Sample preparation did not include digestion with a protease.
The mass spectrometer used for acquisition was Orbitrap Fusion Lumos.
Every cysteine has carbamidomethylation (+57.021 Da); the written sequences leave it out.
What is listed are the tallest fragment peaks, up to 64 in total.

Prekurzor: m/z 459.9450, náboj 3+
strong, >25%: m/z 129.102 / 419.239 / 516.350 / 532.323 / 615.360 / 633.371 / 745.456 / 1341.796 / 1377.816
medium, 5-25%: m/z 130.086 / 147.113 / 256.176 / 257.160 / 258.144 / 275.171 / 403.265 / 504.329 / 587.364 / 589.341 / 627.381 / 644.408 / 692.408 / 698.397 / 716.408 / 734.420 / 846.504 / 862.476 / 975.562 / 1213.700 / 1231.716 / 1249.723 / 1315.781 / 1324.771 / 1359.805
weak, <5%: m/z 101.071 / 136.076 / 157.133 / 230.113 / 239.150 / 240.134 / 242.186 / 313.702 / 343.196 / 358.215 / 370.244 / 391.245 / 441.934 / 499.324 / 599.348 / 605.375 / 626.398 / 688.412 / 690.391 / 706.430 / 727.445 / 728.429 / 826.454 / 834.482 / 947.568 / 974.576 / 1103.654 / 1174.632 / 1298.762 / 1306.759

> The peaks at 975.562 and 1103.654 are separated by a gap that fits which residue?
The separation is 128.092, consistent with lysine (K) at residue mass 128.095.

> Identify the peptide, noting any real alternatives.
RVYLTTQLKQK
Match probability: 99%

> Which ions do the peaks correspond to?
  101.071 imm Q
  129.102 y1-H2O
  130.086 y1-NH3
  136.076 imm Y
  147.113 y1
  230.113 internal TQ
  239.150 b2-NH3
  242.186 internal LK
  256.176 b2
  257.160 y2-H2O
  258.144 y2-NH3
  275.171 y2
  343.196 internal TQL
  370.244 internal QLK
  391.245 a3
  403.265 y3
  419.239 b3
  499.324 y4-NH3
  504.329 a4
  516.350 y4
  532.323 b4
  605.375 a5
  615.360 b5-H2O
  627.381 y5-NH3
  633.371 b5
  644.408 y5
  716.408 b6-H2O
  727.445 y6-H2O
  728.429 y6-NH3
  734.420 b6
  745.456 y6
  834.482 a7
  846.504 y7
  862.476 b7
  947.568 a8
  975.562 b8
  1103.654 b9
  1213.700 b10-H2O
  1231.716 b10
  1377.816 parent

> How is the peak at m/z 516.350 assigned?
Ion: y4. m/z: 516.350. Corresponds to the last 4 residues (LKQK), charge 1+.